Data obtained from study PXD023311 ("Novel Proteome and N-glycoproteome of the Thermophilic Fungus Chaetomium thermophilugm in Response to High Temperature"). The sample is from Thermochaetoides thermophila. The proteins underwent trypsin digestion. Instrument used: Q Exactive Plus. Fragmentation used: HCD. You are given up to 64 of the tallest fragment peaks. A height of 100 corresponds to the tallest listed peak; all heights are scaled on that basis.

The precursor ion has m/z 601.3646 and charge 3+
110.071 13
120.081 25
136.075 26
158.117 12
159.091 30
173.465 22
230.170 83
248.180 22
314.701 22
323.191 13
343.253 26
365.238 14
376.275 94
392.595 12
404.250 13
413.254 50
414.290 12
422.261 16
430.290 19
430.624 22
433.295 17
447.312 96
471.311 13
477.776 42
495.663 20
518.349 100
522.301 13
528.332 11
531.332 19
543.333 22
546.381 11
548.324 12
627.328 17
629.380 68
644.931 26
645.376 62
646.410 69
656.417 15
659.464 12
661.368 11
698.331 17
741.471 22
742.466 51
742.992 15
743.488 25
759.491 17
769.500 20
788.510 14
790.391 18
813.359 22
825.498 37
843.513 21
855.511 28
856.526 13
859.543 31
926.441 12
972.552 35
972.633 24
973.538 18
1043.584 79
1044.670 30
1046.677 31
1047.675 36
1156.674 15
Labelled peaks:
230.170,intact tag
376.275,y1
430.290,y2-17
447.312,y2
471.311,b2
518.349,y3
522.301,y8-17^2
528.332,b3
629.380,b4
646.410,y4
742.466,b5
759.491,y5
825.498,b6-18
843.513,b6
972.552,b7
1043.584,b8
1156.674,b9
Putative IDs:
1. (+229.16)-QIGTLTEAIQAAK(+229.16): 95%
Modifications: a TMT 6/10/11-plex tag on the N-terminus and a TMT 6/10/11-plex tag on K13
Monoisotopic mass: 1801.0715 Da
Bonds covered: 11 of 12
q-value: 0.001
Organism: Chaetomium thermophilum
Precursor neutral mass: 1801.072 Da
Termini: one end was not made by the enzyme
Residues the ladder does not order: Q1-I2